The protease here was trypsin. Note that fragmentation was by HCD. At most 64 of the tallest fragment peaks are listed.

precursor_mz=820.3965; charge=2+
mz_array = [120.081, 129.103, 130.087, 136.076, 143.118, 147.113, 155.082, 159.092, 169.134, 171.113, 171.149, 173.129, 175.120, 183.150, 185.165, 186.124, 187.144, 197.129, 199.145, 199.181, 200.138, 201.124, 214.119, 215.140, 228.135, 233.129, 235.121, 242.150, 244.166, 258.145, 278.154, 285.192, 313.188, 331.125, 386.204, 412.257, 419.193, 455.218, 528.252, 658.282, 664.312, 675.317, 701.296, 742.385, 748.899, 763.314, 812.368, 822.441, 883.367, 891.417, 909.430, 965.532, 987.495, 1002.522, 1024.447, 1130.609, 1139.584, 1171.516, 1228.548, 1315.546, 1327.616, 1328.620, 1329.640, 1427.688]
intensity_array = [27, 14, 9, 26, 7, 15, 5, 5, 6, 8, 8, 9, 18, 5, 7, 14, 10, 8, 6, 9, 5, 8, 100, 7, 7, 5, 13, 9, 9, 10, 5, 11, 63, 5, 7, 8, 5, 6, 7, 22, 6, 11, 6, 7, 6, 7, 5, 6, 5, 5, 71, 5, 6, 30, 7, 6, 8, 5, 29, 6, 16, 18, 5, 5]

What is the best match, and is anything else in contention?
(+43.01)-AVVVGFDPHFSYMK
ID confidence: 99%

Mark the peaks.
y1 (147.11); y2 (278.15); y4 (528.25); y5 (675.32); y7 (909.43); y7(2+) (455.22); y9 (1171.52); y10 (1228.55); y11 (1327.62); y11(2+) (664.31); b2 (214.12); b3 (313.19); b4 (412.26); y1-18 (129.10); y1-17 (130.09); y7-18 (891.42); a2 (186.12); a3 (285.19); internal VV-28 (171.15); internal VV (199.15); internal PH (235.12); internal VGFD (419.19); immonium F (120.08); immonium Y (136.08); y11 M+1 (1328.62)

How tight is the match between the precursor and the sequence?
With a calculated m/z of 820.4005, the error comes to -4.9 ppm.